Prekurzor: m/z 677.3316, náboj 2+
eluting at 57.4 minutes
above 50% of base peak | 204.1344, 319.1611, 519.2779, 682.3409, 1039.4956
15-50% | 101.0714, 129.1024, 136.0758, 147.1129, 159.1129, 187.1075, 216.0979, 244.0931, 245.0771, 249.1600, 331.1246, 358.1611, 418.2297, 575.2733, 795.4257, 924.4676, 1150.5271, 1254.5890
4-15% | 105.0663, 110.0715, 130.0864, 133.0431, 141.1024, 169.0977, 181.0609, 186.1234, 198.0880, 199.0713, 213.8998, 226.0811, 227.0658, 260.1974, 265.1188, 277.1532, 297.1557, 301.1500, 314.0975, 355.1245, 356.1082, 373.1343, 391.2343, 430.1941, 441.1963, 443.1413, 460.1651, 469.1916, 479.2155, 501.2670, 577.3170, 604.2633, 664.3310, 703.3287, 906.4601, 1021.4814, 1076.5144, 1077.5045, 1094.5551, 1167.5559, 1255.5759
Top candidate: VSQDEIYTVDGK
Confidence: 99%
Elemental formula: C58H92N14O23
Mass error: +2.0 ppm
Share of listed intensity explained: 84%
Cleavages seen: 11 of 11
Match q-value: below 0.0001
From protein: histidine kinase (cheA, A0AAI8QHY6)
Precursor neutral mass: 1352.649 Da
Residues whose order the peaks leave open: none
Assignments: imm(Q) 101.0714 | y(1)-H2O 129.1024 | y(1)-NH3 130.0864 | imm(Y) 136.0758 | y(1) 147.1129 | a(2) 159.1129 | b(2)-H2O 169.0977 | y(2)-H2O 186.1234 | b(2) 187.1075 | int(SQ-H2O) 198.0880 | y(2) 204.1344 | int(SQ) 216.0979 | int(DE-H2O) 227.0658 | int(QD) 244.0931 | int(DE) 245.0771 | int(IY-CO) 249.1600 | int(YT) 265.1188 | int(IY) 277.1532 | b(3)-H2O 297.1557 | y(3)-H2O 301.1500 | y(3) 319.1611 | int(SQD) 331.1246 | int(QDE-H2O) 355.1245 | int(DEI) 358.1611 | int(QDE) 373.1343 | y(4) 418.2297 | b(4) 430.1941 | int(SQDE) 460.1651 | int(YTVD) 479.2155 | y(5)-H2O 501.2670 | y(5) 519.2779 | y(10)-H2O 2+ 575.2733 | y(6)-H2O 664.3310 | y(6) 682.3409 | y(7) 795.4257 | y(8)-H2O 906.4601 | y(8) 924.4676 | y(9)-H2O 1021.4814 | y(9) 1039.4956 | b(10) 1150.5271 | y(10) 1167.5559 | y(11) 1254.5890

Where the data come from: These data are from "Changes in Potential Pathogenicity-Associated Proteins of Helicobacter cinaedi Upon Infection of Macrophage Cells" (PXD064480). The sample comes from Helicobacter cinaedi CCUG 18818 = ATCC BAA-847. Proteolysis was carried out with trypsin. The mass spectrometer was Q Exactive HF.